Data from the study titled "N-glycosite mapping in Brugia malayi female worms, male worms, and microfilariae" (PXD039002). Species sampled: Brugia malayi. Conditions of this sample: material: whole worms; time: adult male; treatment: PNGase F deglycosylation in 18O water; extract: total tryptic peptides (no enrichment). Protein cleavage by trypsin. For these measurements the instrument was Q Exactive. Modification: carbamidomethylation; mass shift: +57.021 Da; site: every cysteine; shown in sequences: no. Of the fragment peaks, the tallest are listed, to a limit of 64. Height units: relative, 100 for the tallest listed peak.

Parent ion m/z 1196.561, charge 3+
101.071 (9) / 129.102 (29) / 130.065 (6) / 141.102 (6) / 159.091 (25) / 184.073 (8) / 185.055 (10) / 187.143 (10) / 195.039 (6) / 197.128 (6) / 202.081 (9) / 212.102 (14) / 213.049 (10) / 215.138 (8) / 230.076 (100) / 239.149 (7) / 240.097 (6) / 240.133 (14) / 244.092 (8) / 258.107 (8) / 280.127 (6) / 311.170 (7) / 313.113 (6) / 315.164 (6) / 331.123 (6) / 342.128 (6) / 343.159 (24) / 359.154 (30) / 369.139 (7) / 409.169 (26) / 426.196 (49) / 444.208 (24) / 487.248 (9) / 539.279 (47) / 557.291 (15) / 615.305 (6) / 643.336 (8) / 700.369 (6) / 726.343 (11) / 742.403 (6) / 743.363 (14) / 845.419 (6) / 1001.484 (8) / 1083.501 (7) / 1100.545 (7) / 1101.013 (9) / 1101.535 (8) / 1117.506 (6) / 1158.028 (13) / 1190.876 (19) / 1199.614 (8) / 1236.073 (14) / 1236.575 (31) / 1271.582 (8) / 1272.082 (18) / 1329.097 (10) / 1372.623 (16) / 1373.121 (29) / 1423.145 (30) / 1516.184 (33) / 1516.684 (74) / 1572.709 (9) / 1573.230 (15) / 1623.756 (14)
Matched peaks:
230.076 b2
1516.684 y27++ isotope
426.196 b4-H2O
539.279 b5-H2O
1516.184 y27++
1236.575 y22++ isotope
1423.145 y26++
359.154 y3
1373.121 y25++ isotope
159.091 immonium W
444.208 b4
343.159 b3
1190.876 p-NH3+++
1272.082 y23++ isotope
1372.623 y25++
557.291 b5
1236.073 y22++
212.102 internal PN
743.363 b6
1158.028 y20++
726.343 b6-NH3
1329.097 y24++
187.143 internal LT-CO
213.049 b2-NH3
487.248 y4
101.071 immonium Q
202.081 a2
1572.709 y28++
1001.484 y8
1199.614 y10
215.138 internal LT
258.107 internal QE
244.092 y2-H2O
1271.582 y23++
1100.545 y9
615.305 y5
331.123 internal SDAG
700.369 y12++
315.164 a3
1117.506 b10
197.128 internal LT-H2O
240.097 internal QE-H2O
342.128 y3-NH3
Top hit: DNLTLWTSDAGVDDQEGNEQTVVVKEEQKPNE [99%]
Intensity explained: 79%; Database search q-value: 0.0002